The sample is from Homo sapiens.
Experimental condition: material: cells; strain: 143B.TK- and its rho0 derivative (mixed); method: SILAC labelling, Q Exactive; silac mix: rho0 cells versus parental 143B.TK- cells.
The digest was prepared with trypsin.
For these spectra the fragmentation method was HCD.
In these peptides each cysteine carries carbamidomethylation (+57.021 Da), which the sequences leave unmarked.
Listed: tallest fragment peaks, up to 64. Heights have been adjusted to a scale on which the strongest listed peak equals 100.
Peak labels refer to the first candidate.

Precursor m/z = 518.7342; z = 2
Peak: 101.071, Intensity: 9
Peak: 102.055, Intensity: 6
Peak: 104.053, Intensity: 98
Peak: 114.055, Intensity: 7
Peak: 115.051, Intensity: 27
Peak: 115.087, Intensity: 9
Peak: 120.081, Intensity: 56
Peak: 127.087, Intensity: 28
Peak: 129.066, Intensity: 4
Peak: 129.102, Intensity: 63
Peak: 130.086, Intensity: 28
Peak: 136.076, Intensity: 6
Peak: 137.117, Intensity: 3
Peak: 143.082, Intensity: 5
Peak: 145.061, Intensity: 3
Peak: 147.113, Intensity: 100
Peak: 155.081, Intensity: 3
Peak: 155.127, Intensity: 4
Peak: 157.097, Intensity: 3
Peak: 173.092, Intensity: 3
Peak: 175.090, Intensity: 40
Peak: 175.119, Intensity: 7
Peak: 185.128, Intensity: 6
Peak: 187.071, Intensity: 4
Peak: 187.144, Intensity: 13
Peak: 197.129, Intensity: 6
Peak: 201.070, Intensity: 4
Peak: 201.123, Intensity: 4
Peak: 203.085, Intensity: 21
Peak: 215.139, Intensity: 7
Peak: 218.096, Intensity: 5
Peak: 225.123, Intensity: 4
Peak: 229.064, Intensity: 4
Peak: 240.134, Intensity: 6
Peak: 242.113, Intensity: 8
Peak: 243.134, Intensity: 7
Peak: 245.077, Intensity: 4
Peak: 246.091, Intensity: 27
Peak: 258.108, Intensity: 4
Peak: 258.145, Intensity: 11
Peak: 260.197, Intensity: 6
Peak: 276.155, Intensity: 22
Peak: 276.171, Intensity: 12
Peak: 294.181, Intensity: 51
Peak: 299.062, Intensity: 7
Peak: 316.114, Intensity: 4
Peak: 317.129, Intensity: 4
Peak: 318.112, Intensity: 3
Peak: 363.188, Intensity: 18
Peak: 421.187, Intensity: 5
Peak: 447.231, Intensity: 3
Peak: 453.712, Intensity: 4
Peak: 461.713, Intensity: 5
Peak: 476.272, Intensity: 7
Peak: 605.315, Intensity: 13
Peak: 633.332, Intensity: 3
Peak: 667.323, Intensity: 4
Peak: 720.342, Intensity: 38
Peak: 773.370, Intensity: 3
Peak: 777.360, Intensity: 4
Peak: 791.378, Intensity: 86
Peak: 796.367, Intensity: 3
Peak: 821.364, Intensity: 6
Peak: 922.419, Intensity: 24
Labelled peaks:
mz,ion
102.055,E immonium
104.053,M immonium
115.051,b1+
129.102,y1-H2O+
130.086,y1-NH3+
147.113,y1+
175.090,internal-MA-CO
187.071,internal-AD
201.123,internal-LS
203.085,internal-MA
215.139,internal-EL-CO
218.096,a2+
225.123,internal-EL-H2O
243.134,internal-EL
245.077,internal-DE
246.091,b2+
258.145,y2-H2O+
276.155,y2+
316.114,internal-ADE
317.129,b3+
318.112,internal-MAD
363.188,y3+
461.713,y8++
476.272,y4+
605.315,y5+
720.342,y6+
773.370,y7-H2O+
791.378,y7+
922.419,y8+
Plausible peptides:
#1 (+43.01)-AMADELSEK	99%
Modified residues: carbamylation on the N-terminus
Elemental formula: C41H69N11O18S
Precursor error: -0.4 ppm
Intensity explained: 69%
Protein: Caveolin-1 (CAV1, Q03135)
Species: Homo sapiens
Neutral mass: 1035.454 Da
Order not fixed by the main ion series: none